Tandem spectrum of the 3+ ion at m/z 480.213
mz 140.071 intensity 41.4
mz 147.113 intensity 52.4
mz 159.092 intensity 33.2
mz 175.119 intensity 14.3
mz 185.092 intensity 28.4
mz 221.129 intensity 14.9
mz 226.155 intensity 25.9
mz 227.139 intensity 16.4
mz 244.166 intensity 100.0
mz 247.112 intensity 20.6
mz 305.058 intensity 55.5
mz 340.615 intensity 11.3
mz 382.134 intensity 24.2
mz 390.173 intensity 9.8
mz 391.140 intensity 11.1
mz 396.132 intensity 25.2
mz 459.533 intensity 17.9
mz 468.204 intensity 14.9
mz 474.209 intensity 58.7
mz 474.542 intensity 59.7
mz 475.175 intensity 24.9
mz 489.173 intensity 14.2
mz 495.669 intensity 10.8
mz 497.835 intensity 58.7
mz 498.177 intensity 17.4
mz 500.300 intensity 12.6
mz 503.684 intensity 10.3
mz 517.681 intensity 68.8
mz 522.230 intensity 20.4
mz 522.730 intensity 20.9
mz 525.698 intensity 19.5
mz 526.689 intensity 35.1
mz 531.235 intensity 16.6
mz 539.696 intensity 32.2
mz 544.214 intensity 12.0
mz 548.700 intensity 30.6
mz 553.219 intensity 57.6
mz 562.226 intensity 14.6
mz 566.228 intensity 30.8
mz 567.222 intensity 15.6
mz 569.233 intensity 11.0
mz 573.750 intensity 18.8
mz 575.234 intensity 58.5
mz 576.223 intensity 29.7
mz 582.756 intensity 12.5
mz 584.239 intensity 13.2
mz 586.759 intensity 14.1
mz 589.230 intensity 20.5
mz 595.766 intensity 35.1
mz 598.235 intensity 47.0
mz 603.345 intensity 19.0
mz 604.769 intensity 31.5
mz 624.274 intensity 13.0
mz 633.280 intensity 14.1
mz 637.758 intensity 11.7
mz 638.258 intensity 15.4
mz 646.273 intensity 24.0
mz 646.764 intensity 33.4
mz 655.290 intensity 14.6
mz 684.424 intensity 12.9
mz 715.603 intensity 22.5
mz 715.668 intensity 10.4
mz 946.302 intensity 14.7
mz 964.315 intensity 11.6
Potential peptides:
- ETFTYEWTVPK, carrying a calcium ion in place of two protons (+37.947 Da) at an undetermined site	probable
Species: Mus musculus
Precursor neutral mass: 1437.617 Da
Assigned peaks: 147.113 = y1 | 244.166 = y2 | 531.235 = y8^2+ | 604.769 = y9^2+ | 655.290 = y10^2+ | 226.155 = y2-18 | 227.139 = y2-17 | 390.173 = y6-18^2+ | 522.230 = y8-18^2+ | 595.766 = y9-18^2+ | 624.274 = b5-18 | 474.209 = parent-18^3+ | 474.542 = parent-17^3+ | 159.092 = imm(W) | 522.730 = y8-18^2+ isotope

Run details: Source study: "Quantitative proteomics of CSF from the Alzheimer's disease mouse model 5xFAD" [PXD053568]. The biological material was derived from Mus musculus. Conditions of this sample: material: cerebrospinal fluid. Cleavage enzyme: trypsin. The peptide ions were fragmented by HCD; the mass spectrometer was Q Exactive HF.